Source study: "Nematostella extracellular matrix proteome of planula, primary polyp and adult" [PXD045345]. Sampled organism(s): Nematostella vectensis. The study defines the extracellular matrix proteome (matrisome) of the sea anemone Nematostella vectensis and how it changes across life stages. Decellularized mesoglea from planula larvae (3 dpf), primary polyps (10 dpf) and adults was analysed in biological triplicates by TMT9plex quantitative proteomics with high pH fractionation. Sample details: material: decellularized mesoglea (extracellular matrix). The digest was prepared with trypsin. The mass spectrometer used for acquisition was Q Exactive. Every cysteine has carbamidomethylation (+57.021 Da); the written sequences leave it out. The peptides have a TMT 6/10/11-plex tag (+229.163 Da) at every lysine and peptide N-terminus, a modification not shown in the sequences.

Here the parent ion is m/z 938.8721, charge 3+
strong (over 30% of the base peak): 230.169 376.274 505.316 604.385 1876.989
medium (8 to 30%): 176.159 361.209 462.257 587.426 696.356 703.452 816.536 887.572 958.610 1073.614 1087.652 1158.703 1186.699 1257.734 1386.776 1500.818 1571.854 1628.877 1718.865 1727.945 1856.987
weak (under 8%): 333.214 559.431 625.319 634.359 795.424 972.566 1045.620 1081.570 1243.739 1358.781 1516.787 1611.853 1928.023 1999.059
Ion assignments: 376.274 [y(1) +K]; 505.316 [y(2) +E]; 604.385 [y(3) +V]; 703.452 [y(4) +V]; 816.536 [y(5) +L]; 887.572 [y(6) +A]; 958.610 [y(7) +A]; 1087.652 [y(8) +E]; 1243.739 [y(10) +GV]; 587.426 [b(1) +K]; 972.566 [b(4) +PCQ]; 1073.614 [b(5) +T]; 1186.699 [b(6) +I]; 1257.734 [b(7) +A]; 1386.776 [b(8) +E]; 1500.818 [b(9) +N]; 1571.854 [b(10) +A]; 1628.877 [b(11) +G]; 1727.945 [b(12) +V]; 1856.987 [b(13) +E]; 1928.023 [b(14) +A]; 1999.059 [b(15) +A]; 1611.853 [b(11)-NH3]; 559.431 [a(1)]; 1045.620 [a(5)]; 1158.703 [a(6)]; 1358.781 [a(8)]; 230.169 [cleaved tag]
Shortlist:
1) KPCQTIAENAGVEAALVVEK: almost certain
Calculated monoisotopic mass: 2813.5930 Da; Bonds covered: 17 of 19; Protein: Heat shock protein 60 (NEMVEDRAFT_v1g178049, A7RHS7); Taxon: Nematostella vectensis; Neutral mass: 2813.594 Da; Residues the ladder does not order: P2-Q4